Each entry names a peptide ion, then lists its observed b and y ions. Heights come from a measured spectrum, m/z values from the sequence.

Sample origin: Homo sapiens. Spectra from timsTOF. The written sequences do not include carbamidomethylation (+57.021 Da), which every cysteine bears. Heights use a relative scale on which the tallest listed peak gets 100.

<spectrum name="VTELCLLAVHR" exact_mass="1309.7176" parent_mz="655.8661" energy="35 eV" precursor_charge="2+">
<moz>312.178 330.166 411.246 443.250 482.283 595.367 603.281 708.452 716.365 868.482 900.486 981.566 999.554 1110.609 1211.656</moz>
<intensity>17 39 39 57 100 21 53 82 49 78 14 24 17 39 32</intensity>
<label>"y2" "b3" "y3" "b4" "y4" "y5" "b5" "y6" "b6" "y7" "b8" "y8" "b9" "y9" "y10"</label>
</spectrum>

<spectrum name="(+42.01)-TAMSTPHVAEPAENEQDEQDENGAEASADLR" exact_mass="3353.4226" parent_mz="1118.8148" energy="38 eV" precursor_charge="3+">
<moz>288.203 346.143 403.230 632.336 761.379 889.437 938.440 1003.480 1054.447 1060.436 1067.483 1111.961 1176.482 1233.504 1297.533 1441.089 1505.151 1607.701</moz>
<intensity>73 68 62 69 44 50 66 33 34 74 55 72 100 78 73 53 39 42</intensity>
<label>"y2" "b3" "y3" "y6" "y7" "y9" "b9" "y10" "b19^2" "y19^2" "b10" "b20^2" "b21^2" "b22^2" "b24^2" "b27^2" "y28^2" "b15"</label>
</spectrum>

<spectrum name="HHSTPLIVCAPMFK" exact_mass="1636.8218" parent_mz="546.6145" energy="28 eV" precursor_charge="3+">
<moz>275.125 294.181 362.157 377.175 393.716 443.251 463.205 522.274 523.266 588.319 593.312 607.311 673.342 753.342 786.426 852.411 885.494 965.495 1045.525</moz>
<intensity>54 71 87 49 52 81 61 70 62 45 48 100 93 76 54 70 39 82 42</intensity>
<label>"b2" "y2" "b3" "y6^2" "b7^2" "b8^2" "b4" "y4" "b9^2" "y10^2" "y5" "b11^2" "b6" "y6" "b7" "y7" "b8" "y8" "b9"</label>
</spectrum>

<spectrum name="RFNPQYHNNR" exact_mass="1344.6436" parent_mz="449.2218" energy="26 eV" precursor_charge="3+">
<moz>258.140 403.205 418.220 464.723 472.230 540.264 643.331 703.327</moz>
<intensity>26 53 60 83 50 54 100 91</intensity>
<label>"b4^2" "y3" "b3" "y7^2" "b7^2" "y4" "b5" "y5"</label>
</spectrum>